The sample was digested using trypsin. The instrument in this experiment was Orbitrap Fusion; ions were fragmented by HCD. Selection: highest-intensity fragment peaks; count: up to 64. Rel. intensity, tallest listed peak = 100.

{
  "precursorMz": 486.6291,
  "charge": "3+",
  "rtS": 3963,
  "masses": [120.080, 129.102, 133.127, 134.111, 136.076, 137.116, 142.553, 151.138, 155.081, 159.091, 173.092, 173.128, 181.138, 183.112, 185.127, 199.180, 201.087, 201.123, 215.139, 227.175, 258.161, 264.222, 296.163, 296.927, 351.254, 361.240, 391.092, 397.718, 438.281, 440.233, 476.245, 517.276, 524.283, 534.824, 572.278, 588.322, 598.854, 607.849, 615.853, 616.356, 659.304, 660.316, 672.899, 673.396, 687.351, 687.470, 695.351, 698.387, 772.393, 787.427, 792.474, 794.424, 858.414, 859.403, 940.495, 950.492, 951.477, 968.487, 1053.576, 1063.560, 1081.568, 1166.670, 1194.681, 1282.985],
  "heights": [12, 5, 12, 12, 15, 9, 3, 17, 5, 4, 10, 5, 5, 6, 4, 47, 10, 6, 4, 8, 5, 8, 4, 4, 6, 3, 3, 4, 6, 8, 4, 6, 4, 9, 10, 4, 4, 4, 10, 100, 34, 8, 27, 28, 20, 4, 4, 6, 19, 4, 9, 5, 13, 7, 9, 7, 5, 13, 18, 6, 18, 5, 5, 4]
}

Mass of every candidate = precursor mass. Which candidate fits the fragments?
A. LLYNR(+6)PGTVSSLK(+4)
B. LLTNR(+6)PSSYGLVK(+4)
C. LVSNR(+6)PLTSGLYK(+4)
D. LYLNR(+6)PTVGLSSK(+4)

LLYNR(+6)PGTVSSLK(+4), option A. Matching b and y ions: 9 for A, 4 for B, 3 for C and 5 for D.

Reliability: 0.99
Annotated peaks: [(151.138, "y1"), (264.222, "y2"), (351.254, "y3"), (438.281, "y4"), (792.474, "y8"), (534.824, "y10++"), (616.356, "y11++"), (672.899, "y12++"), (227.175, "b2"), (133.127, "y1-H2O"), (134.111, "y1-NH3"), (199.180, "a2"), (440.233, "int YNR(+6)"), (136.076, "immonium Y"), (673.396, "y12++ isotope")]